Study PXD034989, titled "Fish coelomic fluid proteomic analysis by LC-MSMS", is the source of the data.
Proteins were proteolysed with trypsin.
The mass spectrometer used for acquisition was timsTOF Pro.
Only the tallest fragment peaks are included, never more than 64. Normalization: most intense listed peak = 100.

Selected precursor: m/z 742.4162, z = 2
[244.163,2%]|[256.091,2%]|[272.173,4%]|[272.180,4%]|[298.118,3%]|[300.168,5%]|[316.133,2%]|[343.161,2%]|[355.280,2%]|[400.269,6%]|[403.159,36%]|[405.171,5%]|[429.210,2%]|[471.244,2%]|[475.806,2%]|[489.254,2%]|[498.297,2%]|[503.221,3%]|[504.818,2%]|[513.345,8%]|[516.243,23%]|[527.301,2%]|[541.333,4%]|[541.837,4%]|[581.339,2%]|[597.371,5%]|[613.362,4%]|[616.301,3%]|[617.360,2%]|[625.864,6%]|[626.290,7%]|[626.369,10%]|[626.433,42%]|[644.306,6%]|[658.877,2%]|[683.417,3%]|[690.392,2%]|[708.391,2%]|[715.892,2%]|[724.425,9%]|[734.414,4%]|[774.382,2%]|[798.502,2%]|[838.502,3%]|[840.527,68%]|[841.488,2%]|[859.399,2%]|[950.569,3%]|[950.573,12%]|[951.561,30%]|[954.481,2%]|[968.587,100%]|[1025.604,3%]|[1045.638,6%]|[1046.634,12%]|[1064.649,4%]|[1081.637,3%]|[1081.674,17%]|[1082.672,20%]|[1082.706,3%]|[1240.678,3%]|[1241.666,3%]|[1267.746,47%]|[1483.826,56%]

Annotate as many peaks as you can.
- y2, 244.163
- y3, 400.269
- y4, 513.345
- y5, 626.433
- y7, 840.527
- y8, 968.587
- y9, 1081.674
- y9^2, 541.333
- y10, 1267.746
- b3, 403.159
- b4, 516.243
- b5, 644.306
- b10, 1240.678
- y6-NH3, 724.425
- y8-H2O, 950.573
- y8-NH3, 951.561
- y9-NH3, 1064.649
- y10-NH3^2, 625.864
- y11-NH3^2, 690.392
- b5-H2O, 626.290
- precursor, 1483.826
- int. WL-CO, 272.173
- int. WL, 300.168
- int. QVD, 343.161
- int. EWL, 429.210
- y9^2 iso1, 541.837
- y9 iso1, 1082.672

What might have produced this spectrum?
SEWLQVDLLRPK, near certain

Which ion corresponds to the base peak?
That's y8 at m/z 968.587, in other words the last 8 residues (QVDLLRPK), charge 1+.

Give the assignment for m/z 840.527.
You are looking at y7 at m/z 840.527, which corresponds to the last 7 residues (VDLLRPK), charge 1+.